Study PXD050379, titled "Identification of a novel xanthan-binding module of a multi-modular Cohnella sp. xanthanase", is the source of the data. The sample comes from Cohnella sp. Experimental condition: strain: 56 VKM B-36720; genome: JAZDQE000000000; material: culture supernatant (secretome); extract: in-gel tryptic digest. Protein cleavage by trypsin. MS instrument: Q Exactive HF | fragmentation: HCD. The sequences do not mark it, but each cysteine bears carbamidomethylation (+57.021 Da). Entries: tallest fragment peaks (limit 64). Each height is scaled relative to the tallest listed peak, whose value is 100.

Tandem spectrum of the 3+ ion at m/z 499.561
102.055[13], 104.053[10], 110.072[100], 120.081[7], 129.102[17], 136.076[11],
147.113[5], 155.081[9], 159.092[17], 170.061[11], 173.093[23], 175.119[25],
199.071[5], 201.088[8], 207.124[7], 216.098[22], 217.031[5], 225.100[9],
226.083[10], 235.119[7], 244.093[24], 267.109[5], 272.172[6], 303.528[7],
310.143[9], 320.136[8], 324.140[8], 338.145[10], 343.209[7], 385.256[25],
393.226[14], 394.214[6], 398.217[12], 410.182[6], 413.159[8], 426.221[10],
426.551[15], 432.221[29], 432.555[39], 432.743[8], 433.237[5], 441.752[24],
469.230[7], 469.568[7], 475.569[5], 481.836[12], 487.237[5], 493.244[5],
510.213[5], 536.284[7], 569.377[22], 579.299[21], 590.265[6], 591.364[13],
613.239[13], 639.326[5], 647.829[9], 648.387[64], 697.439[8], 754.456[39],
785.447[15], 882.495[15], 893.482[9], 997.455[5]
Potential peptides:
- WNQASEDWHAPR | 90%
Theoretical neutral mass: 1495.6593 Da
Intensity explained: 20%
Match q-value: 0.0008
Matched peaks: 102.055: immonium E | 110.072: immonium H | 159.092: immonium W | 175.119: y1 | 272.172: y2 | 343.209: y3 | 590.265: y10-NH3^2 | 997.455: y8